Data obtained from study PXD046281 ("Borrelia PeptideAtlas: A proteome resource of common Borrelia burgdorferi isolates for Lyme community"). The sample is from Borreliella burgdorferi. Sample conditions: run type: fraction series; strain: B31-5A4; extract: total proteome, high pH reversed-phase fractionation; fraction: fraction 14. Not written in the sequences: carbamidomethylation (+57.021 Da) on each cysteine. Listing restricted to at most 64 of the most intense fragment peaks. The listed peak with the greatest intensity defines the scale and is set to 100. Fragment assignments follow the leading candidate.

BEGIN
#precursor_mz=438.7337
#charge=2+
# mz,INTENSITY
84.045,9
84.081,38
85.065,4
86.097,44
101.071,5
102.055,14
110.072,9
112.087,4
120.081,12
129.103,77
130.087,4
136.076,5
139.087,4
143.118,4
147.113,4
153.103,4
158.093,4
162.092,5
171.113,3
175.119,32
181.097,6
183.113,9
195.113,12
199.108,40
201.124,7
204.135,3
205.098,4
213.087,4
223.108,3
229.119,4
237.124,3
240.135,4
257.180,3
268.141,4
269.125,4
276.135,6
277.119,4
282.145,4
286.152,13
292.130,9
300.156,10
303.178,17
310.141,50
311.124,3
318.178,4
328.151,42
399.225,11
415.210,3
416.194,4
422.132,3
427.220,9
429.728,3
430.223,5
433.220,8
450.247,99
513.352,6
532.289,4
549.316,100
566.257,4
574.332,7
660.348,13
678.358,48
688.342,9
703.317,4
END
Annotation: no assignments
Likeliest peptide: not identified
Observed mass: 875.453 Da